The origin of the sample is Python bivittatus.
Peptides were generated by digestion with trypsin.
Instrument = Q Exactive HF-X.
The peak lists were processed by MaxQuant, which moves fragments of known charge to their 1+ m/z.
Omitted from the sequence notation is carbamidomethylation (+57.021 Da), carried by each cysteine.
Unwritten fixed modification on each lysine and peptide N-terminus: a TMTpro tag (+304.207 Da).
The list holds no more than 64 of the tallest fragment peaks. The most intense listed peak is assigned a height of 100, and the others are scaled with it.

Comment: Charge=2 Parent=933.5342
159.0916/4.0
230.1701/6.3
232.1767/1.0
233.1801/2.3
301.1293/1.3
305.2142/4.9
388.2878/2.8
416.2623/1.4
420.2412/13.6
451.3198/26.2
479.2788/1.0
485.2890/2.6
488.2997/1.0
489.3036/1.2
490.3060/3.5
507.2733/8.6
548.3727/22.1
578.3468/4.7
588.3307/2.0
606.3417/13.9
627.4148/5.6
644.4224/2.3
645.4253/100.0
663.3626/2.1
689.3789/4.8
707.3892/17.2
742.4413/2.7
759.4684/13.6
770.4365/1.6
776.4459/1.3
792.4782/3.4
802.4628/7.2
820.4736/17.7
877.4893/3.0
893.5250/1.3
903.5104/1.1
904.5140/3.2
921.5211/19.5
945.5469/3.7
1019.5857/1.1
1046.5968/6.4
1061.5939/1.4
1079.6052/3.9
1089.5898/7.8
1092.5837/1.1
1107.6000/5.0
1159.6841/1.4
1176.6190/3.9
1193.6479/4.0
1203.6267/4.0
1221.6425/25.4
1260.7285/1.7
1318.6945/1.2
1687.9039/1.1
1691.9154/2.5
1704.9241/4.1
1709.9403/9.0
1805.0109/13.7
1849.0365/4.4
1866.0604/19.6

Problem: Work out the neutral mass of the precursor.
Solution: The expression (m/z − 1.00728) × 2 evaluates to 1865.054 Da.

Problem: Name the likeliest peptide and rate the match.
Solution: DSVTLTWNPPK
P(correct): 99%

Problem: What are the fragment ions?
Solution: 451.3198 y1, 548.3727 y2, 645.4253 y3, 759.4684 y4, 945.5469 y5, 1046.5968 y6, 1159.6841 y7, 1260.7285 y8, 420.2412 b1, 507.2733 b2, 606.3417 b3, 707.3892 b4, 820.4736 b5, 921.5211 b6, 1107.6000 b7, 1221.6425 b8, 1318.6945 b9, 627.4148 y3-H2O, 742.4413 y4-NH3, 588.3307 b3-H2O, 689.3789 b4-H2O, 802.4628 b5-H2O, 903.5104 b6-H2O, 1089.5898 b7-H2O, 1203.6267 b8-H2O, 479.2788 a2, 578.3468 a3, 792.4782 a5, 893.5250 a6, 1079.6052 a7, 1193.6479 a8, 1866.0604 prec, 301.1293 int. WN, 159.0916 imm. W, 305.2142 cleaved tag

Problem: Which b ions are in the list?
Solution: b1, b2, b3, b4, b5, b6, b7, b8 and b9.

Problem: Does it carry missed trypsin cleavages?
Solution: No.